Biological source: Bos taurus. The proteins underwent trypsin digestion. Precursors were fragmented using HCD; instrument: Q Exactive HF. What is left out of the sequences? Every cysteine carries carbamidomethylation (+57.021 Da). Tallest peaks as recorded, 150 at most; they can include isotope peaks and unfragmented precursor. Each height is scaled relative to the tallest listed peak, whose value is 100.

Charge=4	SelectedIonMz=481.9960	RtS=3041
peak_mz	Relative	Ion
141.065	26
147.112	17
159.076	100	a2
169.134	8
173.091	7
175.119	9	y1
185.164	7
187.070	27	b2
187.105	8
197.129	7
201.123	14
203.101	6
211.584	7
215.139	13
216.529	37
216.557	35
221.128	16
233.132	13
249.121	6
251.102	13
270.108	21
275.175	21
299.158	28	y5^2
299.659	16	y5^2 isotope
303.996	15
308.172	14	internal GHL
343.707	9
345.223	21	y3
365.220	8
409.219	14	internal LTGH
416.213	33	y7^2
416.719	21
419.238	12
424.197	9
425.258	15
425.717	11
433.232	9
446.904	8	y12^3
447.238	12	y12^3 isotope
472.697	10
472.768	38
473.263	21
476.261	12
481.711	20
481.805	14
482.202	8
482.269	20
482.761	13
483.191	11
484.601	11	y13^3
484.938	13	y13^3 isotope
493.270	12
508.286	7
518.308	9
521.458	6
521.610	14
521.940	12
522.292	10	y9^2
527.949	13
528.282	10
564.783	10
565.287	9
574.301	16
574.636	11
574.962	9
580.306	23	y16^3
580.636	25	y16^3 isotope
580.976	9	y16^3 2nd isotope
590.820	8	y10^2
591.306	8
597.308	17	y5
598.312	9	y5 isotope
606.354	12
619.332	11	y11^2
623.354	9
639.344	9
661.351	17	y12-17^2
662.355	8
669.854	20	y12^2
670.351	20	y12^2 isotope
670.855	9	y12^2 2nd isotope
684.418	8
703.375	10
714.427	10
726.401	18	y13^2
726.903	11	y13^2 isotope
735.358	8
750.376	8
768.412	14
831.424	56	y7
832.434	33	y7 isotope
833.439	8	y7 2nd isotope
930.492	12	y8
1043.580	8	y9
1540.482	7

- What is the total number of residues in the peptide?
  Peptide length = 18 residues.

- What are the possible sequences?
  DAGTELTGHLVPHHDGLR
Posterior probability: 99%
Alternative assignments: nothing close

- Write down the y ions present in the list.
  y1, y3, y5, y7, y8, y9, y10, y11, y12, y13 and y16.